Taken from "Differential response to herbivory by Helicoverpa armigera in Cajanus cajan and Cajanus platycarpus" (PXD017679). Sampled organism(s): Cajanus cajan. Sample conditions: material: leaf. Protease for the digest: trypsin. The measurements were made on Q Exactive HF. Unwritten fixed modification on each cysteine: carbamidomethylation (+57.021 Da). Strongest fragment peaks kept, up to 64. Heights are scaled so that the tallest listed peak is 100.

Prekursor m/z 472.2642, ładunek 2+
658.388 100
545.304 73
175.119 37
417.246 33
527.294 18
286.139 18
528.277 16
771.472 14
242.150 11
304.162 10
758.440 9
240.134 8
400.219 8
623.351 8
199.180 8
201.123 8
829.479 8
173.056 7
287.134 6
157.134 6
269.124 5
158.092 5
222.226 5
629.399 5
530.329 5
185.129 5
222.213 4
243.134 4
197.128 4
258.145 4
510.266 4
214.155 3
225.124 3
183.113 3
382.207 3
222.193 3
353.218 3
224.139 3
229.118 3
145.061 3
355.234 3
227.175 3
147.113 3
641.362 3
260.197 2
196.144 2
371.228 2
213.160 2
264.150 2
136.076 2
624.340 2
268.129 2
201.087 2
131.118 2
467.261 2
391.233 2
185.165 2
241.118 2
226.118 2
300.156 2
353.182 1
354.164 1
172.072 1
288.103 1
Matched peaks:
145.06  a2
158.09  y1-NH3
173.06  b2
175.12  y1
199.18  IL-CO internal
201.12  DI-CO internal
214.16  LQ-CO internal
225.12  LE-H2O internal
227.18  IL internal
229.12  DI internal
242.15  LQ internal
243.13  LE internal
258.15  a3
264.15  y4-H2O 2+
268.13  b3-H2O
286.14  b3
287.13  y2-NH3
304.16  y2
355.23  ILQ internal
400.22  y3-NH3
417.25  y3
527.29  y4-H2O
528.28  y4-NH3
545.30  y4
641.36  y5-NH3
658.39  y5
771.47  y6
Interpretation: GDILQLER
Confidence in the match: 99%
Mods: none
Molecular formula: C40H70N12O14
Theoretical neutral mass: 942.5134 Da
Mass error: +0.4 ppm
Backbone bonds with an ion: 6 of 7
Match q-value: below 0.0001